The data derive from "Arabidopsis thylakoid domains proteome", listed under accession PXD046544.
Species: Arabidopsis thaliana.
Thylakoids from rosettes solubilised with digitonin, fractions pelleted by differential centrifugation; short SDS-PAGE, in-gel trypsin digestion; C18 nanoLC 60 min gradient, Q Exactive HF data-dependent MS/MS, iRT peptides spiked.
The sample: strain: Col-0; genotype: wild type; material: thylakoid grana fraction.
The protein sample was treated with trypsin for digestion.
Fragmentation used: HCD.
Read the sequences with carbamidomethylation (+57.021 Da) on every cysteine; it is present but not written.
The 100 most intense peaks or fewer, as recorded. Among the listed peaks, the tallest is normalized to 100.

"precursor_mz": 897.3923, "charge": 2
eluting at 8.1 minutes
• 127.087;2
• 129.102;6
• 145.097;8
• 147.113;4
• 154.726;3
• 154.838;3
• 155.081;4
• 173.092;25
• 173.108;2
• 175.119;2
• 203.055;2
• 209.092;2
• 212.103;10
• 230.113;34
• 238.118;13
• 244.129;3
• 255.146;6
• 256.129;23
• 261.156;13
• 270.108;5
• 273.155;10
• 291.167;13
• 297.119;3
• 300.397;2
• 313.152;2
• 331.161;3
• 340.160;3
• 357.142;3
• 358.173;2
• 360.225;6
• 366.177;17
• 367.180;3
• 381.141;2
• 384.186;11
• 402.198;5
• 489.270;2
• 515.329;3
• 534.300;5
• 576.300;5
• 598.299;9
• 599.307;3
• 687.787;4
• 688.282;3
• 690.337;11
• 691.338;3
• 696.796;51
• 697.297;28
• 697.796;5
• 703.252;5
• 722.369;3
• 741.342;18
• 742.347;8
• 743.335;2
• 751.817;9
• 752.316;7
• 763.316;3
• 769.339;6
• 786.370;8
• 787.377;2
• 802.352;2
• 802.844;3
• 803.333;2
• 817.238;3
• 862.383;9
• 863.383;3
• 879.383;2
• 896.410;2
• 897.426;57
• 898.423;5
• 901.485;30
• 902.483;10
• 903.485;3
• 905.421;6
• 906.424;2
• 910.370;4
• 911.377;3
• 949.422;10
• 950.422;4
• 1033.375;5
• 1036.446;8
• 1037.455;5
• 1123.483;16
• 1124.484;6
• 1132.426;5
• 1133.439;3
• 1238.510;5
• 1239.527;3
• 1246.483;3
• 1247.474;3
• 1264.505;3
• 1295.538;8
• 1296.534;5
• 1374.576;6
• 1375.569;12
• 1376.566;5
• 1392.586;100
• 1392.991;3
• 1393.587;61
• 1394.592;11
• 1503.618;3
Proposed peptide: ATTQPGDSSSGDNSEVNK
Assignment confidence: confident, 99%
Mods: none
Chemical formula: C69H112N22O34
Calculated monoisotopic mass: 1792.7711 Da
Explained intensity: 64%
Bonds covered: 14 of 17
Residues the ladder does not order: A1-T2, T3-Q4, G11-D12
Peaks accounted for:
mz,ion
1392.586,y(14)
1393.587,y(14) M+1
696.796,y(14)++
230.113,internal TQ
697.297,y(14)++ M+1
173.092,b(2)
256.129,b(3)-H2O
1123.483,y(11)
261.156,y(2)
1375.569,y(14)-NH3
690.337,y(6)
384.186,b(4)-H2O
1394.592,y(14) M+2
212.103,internal TQ-H2O
949.422,y(9)
862.383,y(8)
751.817,y(15)-H2O++
1036.446,y(10)
145.097,a(2)
1295.538,y(13)
752.316,y(15)-H2O++ M+1
129.102,y(1)-H2O
1124.484,y(11) M+1
1374.576,y(14)-H2O
360.225,y(3)
270.108,internal PGD
697.796,y(14)++ M+2
402.198,b(4)
1296.534,y(13) M+1
1238.510,y(12)
576.300,y(5)
1037.455,y(10) M+1
1376.566,y(14)-NH3 M+1
950.422,y(9) M+1
147.113,y(1)
687.787,y(14)-H2O++
155.081,b(2)-H2O
244.129,y(2)-NH3
357.142,internal PGDS
691.338,y(6) M+1
1503.618,y(15)-NH3
802.844,y(16)-NH3++
863.383,y(8) M+1
331.161,internal TTQ
688.282,y(14)-H2O++ M+1
802.352,y(16)-H2O++
489.270,y(4)
313.152,internal TTQ-H2O